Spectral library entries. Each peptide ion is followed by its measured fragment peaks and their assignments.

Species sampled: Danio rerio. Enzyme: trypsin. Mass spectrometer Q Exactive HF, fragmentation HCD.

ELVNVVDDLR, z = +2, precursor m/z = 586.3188
[110.072,1250];
[120.081,7968];
[129.103,1979];
[130.087,905];
[136.076,5283];
[143.118,852];
[147.113,1659];
[175.119,2335] [y1];
[182.129,3042];
[183.113,2854];
[186.124,929];
[197.129,951];
[200.139,4665];
[210.124,1339];
[214.120,1577];
[215.140,3999] [a2];
[226.155,972];
[228.134,1870];
[243.135,2536] [b2];
[268.130,1144];
[288.203,2883] [y2];
[311.172,1920];
[312.180,1958];
[327.204,1490] [int(LVN)];
[339.167,2885];
[403.232,990] [y3];
[489.249,988];
[506.273,6635];
[518.258,1278] [y4];
[577.296,3005];
[617.325,3391] [y5];
[655.318,1195];
[669.336,3293];
[714.327,1409];
[716.391,1723] [y6];
[816.405,4201];
[830.438,3967] [y7];
[848.512,2573];
[929.507,2265] [y8];
[944.463,9999]
Confidence: 0.99

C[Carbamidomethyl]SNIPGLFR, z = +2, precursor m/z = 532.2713
[110.072,1084];
[120.081,4309] [immonium F];
[129.103,2337];
[130.087,822];
[133.043,1675] [a1];
[136.076,1849];
[147.077,922];
[147.114,1103];
[157.062,658];
[171.150,697];
[173.129,2486];
[175.120,1494] [y1];
[185.166,1185];
[199.181,715];
[200.140,604];
[201.124,1584];
[213.161,851];
[215.140,600];
[220.077,1045] [a2];
[230.060,636] [b2-H2O];
[233.165,679];
[248.071,1680] [b2];
[248.124,3049];
[301.442,659];
[320.124,612];
[344.104,1339] [b3-H2O];
[344.147,537];
[362.113,2993] [b3];
[368.239,768];
[386.251,826];
[447.202,684] [a4];
[475.198,592] [b4];
[514.311,573];
[589.348,9999] [y5];
[658.333,522];
[702.432,604] [y6];
[816.473,1631] [y7];
[897.515,554];
[903.499,702] [y8];
[931.454,575]
Confidence: 0.99